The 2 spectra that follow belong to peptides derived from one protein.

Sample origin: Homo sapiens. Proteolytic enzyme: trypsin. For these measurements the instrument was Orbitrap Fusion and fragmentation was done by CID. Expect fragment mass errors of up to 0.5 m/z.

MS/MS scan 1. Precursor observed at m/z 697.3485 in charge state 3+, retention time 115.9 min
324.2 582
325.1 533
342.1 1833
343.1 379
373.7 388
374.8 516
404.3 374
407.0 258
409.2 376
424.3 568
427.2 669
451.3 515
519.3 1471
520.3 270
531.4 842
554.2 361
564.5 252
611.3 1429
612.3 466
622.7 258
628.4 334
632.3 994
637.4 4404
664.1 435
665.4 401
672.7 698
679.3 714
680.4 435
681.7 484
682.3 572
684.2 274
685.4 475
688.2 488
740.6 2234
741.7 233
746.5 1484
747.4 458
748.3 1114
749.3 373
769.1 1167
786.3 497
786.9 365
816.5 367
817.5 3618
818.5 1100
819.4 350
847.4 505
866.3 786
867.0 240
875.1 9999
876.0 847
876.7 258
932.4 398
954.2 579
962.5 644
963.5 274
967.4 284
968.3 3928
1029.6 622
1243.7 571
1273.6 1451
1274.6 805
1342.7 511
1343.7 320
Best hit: [TMTpro]-VDINAPDVDVHGPDWH (prob. 0.99)
Peak assignments:
324.2 582 (y2-H2O)
325.1 533 (n/a)
342.1 1833 (y2)
343.1 379 (n/a)
373.7 388 (n/a)
374.8 516 (y6++)
404.3 374 (b1)
407.0 258 (n/a)
409.2 376 (n/a)
424.3 568 (y7++)
427.2 669 (n/a)
451.3 515 (n/a)
519.3 1471 (b2)
520.3 270 (b2 13C)
531.4 842 (y9++)
554.2 361 (y4)
564.5 252 (n/a)
611.3 1429 (y5)
612.3 466 (y5 13C)
622.7 258 (n/a)
628.4 334 (n/a)
632.3 994 (b3)
637.4 4404 (y11++)
664.1 435 (n/a)
665.4 401 (n/a)
672.7 698 (n/a)
679.3 714 (n/a)
680.4 435 (n/a)
681.7 484 (n/a)
682.3 572 (n/a)
684.2 274 (n/a)
685.4 475 (n/a)
688.2 488 (n/a)
740.6 2234 (b11++)
741.7 233 (n/a)
746.5 1484 (b4)
747.4 458 (b4 13C)
748.3 1114 (y6)
749.3 373 (y6 13C)
769.1 1167 (b12++)
786.3 497 (y14++)
786.9 365 (n/a)
816.5 367 (n/a)
817.5 3618 (b5 or b13++)
818.5 1100 (n/a)
819.4 350 (n/a)
847.4 505 (y7)
866.3 786 (n/a)
867.0 240 (n/a)
875.1 9999 (b14++)
876.0 847 (n/a)
876.7 258 (n/a)
932.4 398 (n/a)
954.2 579 (n/a)
962.5 644 (y8)
963.5 274 (y8 13C)
967.4 284 (n/a)
968.3 3928 (b15++)
1029.6 622 (b7)
1243.7 571 (b9)
1273.6 1451 (y11)
1274.6 805 (y11 13C)
1342.7 511 (b10)
1343.7 320 (b10 13C)

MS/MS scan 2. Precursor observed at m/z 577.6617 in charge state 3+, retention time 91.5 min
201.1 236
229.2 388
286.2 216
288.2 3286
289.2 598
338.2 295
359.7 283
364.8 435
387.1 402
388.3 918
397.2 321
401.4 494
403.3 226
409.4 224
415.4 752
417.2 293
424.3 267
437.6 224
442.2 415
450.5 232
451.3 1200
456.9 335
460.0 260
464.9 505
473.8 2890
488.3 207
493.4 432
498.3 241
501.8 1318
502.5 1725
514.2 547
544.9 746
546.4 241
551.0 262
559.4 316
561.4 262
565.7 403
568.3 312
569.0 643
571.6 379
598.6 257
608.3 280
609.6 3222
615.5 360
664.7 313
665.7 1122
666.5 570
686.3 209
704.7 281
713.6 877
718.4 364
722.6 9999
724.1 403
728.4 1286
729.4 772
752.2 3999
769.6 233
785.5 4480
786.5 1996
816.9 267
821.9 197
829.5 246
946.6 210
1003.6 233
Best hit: VEGDLK[TMTpro]GPEVDIR (prob. 0.99)
Peak assignments:
201.1 236 (n/a)
229.2 388 (b2)
286.2 216 (b3)
288.2 3286 (y2)
289.2 598 (n/a)
338.2 295 (n/a)
359.7 283 (n/a)
364.8 435 (y6++)
387.1 402 (n/a)
388.3 918 (n/a)
397.2 321 (n/a)
401.4 494 (n/a)
403.3 226 (y3)
409.4 224 (n/a)
415.4 752 (n/a)
417.2 293 (n/a)
424.3 267 (n/a)
437.6 224 (n/a)
442.2 415 (n/a)
450.5 232 (n/a)
451.3 1200 (n/a)
456.9 335 (n/a)
460.0 260 (n/a)
464.9 505 (n/a)
473.8 2890 (b6++)
488.3 207 (n/a)
493.4 432 (n/a)
498.3 241 (n/a)
501.8 1318 (y11+++)
502.5 1725 (b7++)
514.2 547 (b5)
544.9 746 (n/a)
546.4 241 (n/a)
551.0 262 (b8++)
559.4 316 (n/a)
561.4 262 (n/a)
565.7 403 (n/a)
568.3 312 (n/a)
569.0 643 (n/a)
571.6 379 (n/a)
598.6 257 (n/a)
608.3 280 (n/a)
609.6 3222 (y8++)
615.5 360 (b9++)
664.7 313 (n/a)
665.7 1122 (y9++)
666.5 570 (n/a)
686.3 209 (n/a)
704.7 281 (n/a)
713.6 877 (b11-H2O++)
718.4 364 (n/a)
722.6 9999 (b11++)
724.1 403 (n/a)
728.4 1286 (y6)
729.4 772 (y6 13C)
752.2 3999 (y11++)
769.6 233 (n/a)
785.5 4480 (y7)
786.5 1996 (y7 13C)
816.9 267 (n/a)
821.9 197 (n/a)
829.5 246 (n/a)
946.6 210 (b6)
1003.6 233 (b7)

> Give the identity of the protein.
Neuroblast differentiation-associated protein AHNAK (AHNAK, Q09666).